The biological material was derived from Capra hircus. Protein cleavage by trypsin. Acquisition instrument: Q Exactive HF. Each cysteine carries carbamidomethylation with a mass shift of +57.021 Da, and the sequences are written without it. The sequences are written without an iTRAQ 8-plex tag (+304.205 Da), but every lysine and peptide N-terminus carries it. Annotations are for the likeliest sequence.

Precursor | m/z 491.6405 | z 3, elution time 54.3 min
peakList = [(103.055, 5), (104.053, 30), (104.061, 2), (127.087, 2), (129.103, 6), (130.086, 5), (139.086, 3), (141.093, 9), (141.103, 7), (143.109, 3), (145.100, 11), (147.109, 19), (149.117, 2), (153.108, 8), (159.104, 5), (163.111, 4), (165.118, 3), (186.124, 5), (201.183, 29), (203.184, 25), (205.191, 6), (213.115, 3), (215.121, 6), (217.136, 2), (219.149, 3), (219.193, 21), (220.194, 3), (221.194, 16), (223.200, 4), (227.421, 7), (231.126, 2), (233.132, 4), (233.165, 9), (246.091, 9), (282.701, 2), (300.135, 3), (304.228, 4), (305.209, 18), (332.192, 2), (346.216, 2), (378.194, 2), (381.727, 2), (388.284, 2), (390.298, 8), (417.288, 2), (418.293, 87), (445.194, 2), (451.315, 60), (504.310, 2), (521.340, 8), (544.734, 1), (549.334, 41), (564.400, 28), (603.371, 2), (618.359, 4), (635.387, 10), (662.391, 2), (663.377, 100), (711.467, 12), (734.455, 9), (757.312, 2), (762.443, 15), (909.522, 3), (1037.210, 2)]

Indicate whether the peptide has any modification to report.
No modification to report.

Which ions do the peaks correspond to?
104.053 -> imm M; 246.091 -> int. MN; 282.701 -> y2++; 305.209 -> tag ion; 390.298 -> a1; 418.293 -> b1; 451.315 -> y1; 521.340 -> a2; 549.334 -> b2; 564.400 -> y2; 635.387 -> a3; 663.377 -> b3; 711.467 -> y3; 734.455 -> a4; 762.443 -> b4; 909.522 -> b5

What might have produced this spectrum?
LMNVFLK [0.99]

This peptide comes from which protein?
Complement C3 (C3, Q2UVX4, Bos taurus), residues 789 to 795 (other genes whose proteins hold it: 10).

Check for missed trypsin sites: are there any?
It has none.